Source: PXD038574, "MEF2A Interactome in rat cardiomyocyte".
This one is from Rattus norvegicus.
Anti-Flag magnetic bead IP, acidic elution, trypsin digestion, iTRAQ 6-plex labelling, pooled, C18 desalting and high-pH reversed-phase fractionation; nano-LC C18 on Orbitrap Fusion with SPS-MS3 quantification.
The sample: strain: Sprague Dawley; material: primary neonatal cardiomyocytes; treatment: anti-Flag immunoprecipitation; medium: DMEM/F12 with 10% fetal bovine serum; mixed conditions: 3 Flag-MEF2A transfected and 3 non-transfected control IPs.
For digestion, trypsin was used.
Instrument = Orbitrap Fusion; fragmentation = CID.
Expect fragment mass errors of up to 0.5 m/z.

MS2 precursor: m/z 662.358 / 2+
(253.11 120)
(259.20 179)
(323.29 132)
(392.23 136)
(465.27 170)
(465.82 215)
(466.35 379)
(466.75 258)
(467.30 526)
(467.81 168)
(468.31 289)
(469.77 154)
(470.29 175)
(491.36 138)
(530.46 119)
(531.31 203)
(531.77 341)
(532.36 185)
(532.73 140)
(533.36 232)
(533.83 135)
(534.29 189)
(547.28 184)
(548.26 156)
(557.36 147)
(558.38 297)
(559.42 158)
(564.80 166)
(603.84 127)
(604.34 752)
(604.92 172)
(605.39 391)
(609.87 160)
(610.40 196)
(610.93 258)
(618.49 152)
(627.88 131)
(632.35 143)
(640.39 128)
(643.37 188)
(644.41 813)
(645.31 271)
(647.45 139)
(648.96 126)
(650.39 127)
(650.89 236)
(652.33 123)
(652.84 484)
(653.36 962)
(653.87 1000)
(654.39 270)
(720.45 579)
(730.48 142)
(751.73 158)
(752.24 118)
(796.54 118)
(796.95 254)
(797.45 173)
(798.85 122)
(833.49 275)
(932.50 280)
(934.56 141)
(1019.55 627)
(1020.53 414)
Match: [iTRAQ8plex]-SVNDLTSQR
Est. probability: 95%
PTMs: an iTRAQ 8-plex tag on the N-terminus
Monoisotopic mass: 1322.7097 Da
Bonds covered: 3 of 8
Measured neutral mass: 1322.701 Da
Fragment ions:
392.23 b1
466.75 y8++
491.36 b2 or y4
604.34 y5
653.36 precursor-H2O++
720.45 b4
833.49 b5 or y7
932.50 y8
934.56 b6